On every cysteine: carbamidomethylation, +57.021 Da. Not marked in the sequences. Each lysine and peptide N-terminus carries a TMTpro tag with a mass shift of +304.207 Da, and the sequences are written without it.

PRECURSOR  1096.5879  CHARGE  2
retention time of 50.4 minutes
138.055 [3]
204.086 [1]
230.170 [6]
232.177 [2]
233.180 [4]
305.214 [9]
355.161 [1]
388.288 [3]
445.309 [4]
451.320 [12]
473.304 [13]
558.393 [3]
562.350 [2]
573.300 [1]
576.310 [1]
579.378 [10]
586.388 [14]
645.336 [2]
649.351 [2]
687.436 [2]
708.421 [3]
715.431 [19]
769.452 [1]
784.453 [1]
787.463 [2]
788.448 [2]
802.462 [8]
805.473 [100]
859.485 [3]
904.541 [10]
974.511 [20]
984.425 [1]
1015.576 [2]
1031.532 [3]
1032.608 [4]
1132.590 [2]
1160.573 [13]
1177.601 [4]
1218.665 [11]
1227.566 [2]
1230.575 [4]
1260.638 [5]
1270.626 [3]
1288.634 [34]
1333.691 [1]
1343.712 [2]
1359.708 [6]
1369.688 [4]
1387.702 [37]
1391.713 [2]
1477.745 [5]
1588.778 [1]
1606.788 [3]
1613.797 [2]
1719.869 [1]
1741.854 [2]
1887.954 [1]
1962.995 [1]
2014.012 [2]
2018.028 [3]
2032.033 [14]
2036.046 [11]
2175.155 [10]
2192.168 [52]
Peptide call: PALESGDGEQVPEQK
Posterior probability: 99%
PTMs: only the fixed ones
Explained intensity: 83%
Cleavages seen: 13 of 14
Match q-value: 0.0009
Protein: Ubiquitin carboxyl-terminal hydrolase (Usp5, A6ILL7)
Taxon: Rattus norvegicus
Neutral mass: 2191.161 Da
Ion assignments:
138.055 [3] n/a
204.086 [1] n/a
230.170 [6] n/a
232.177 [2] n/a
233.180 [4] n/a
305.214 [9] intact tag
355.161 [1] int. PEQ
388.288 [3] n/a
445.309 [4] a(2)
451.320 [12] y(1)
473.304 [13] b(2)
558.393 [3] a(3)
562.350 [2] y(2)-NH3
573.300 [1] n/a
576.310 [1] n/a
579.378 [10] y(2)
586.388 [14] b(3)
645.336 [2] n/a
649.351 [2] n/a
687.436 [2] a(4)
708.421 [3] y(3)
715.431 [19] b(4)
769.452 [1] n/a
784.453 [1] b(5)-H2O
787.463 [2] y(4)-H2O
788.448 [2] y(4)-NH3
802.462 [8] b(5)
805.473 [100] y(4)
859.485 [3] b(6)
904.541 [10] y(5)
974.511 [20] b(7)
984.425 [1] n/a
1015.576 [2] y(6)-NH3
1031.532 [3] b(8)
1032.608 [4] y(6)
1132.590 [2] n/a
1160.573 [13] b(9)
1177.601 [4] n/a
1218.665 [11] y(8)
1227.566 [2] n/a
1230.575 [4] n/a
1260.638 [5] a(10)
1270.626 [3] b(10)-H2O
1288.634 [34] b(10)
1333.691 [1] y(9)
1343.712 [2] n/a
1359.708 [6] a(11)
1369.688 [4] b(11)-H2O
1387.702 [37] b(11)
1391.713 [2] n/a
1477.745 [5] y(11)
1588.778 [1] y(12)-H2O
1606.788 [3] y(12)
1613.797 [2] b(13)
1719.869 [1] y(13)
1741.854 [2] b(14)
1887.954 [1] n/a
1962.995 [1] n/a
2014.012 [2] n/a
2018.028 [3] n/a
2032.033 [14] n/a
2036.046 [11] n/a
2175.155 [10] n/a
2192.168 [52] p

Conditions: Sampled organism(s): Rattus norvegicus. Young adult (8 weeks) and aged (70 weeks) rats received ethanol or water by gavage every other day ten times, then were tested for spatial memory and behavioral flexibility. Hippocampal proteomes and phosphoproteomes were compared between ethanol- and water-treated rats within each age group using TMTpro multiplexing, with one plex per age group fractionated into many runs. Experimental condition: material: hippocampus; time: aged (70 weeks old at start); tmt mix: ethanol gavage and water gavage rats; fraction: 14. Digestion protease: trypsin. MS instrument: Q Exactive HF.